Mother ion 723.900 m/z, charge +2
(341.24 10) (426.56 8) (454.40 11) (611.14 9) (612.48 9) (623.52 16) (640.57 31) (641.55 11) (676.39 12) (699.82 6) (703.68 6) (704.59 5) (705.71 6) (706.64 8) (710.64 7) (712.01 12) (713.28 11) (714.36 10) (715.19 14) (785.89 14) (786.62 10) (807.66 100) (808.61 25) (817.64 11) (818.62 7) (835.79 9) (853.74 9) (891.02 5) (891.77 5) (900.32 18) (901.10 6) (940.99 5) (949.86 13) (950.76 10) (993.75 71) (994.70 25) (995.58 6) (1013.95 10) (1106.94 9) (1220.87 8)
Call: LLNIWPSMFGLR [0.99]
Modifications: none; Calculated monoisotopic mass: 1445.7853 Da; Bond coverage: 5 of 11; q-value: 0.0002; Neutral mass: 1445.785 Da; Residues whose order the peaks leave open: S7-R12
Assignments: b3 = 341.24, a4 = 426.56, b4 = 454.40, y10 2+ = 611.14, a5 = 612.48, y5 or b5-NH3 = 623.52, b5 = 640.57, b5 iso1 = 641.55, y6 = 710.64, prec-H2O 2+ = 715.19, y7 = 807.66, y7 iso1 = 808.61, y8 = 993.75, y8 iso1 = 994.70, y9 = 1106.94, y10 = 1220.87

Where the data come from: In terms of species, the sample is from Selaginella moellendorffii. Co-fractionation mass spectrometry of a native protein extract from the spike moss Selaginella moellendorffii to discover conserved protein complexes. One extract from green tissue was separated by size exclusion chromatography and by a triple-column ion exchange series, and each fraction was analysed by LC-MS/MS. The proteins underwent trypsin digestion. The experiment used Orbitrap Fusion Lumos as its mass spectrometer. Fragment tolerance: 0.5 m/z.